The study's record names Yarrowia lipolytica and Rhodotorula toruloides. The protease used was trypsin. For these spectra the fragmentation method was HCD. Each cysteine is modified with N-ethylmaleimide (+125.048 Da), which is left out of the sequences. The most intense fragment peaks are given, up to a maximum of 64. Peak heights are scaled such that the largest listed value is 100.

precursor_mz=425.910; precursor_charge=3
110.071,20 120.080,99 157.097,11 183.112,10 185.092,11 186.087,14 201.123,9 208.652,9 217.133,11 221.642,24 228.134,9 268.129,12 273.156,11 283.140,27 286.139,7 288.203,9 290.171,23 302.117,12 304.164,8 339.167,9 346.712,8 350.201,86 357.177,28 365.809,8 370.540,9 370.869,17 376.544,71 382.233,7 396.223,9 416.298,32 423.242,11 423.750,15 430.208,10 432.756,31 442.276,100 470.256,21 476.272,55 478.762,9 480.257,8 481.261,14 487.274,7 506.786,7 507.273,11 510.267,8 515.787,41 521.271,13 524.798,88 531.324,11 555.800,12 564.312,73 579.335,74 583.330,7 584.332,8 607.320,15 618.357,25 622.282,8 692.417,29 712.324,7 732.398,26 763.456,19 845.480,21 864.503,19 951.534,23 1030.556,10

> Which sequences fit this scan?
AGVPSTAIHPIGR
Posterior probability: 99%
Other contenders: none

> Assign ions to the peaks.
H immonium 110.071, int. GV 157.097, int. PS 185.092, y4^2+ 221.642, b3 228.134, int. PST-H2O 268.129, int. PST 286.139, y5^2+ 290.171, y6^2+ 346.712, y10^3+ 350.201, int. PSTA 357.177, y7^2+ 382.233, y8-H2O^2+ 423.750, y8^2+ 432.756, y4 442.276, int. PSTAI 470.256, y9^2+ 476.272, y10^2+ 524.798, y5 579.335, int. PSTAIH 607.320, y6 692.417, y7 763.456, y8 864.503, y9 951.534
Apparently also in the isolation window: FPGQLNSDLRK, 3+, precursor 425.57. Ions: y3 416.298, b4 430.208, y4 531.324, y5 618.357, y6 732.398, y7 845.480, y9 1030.556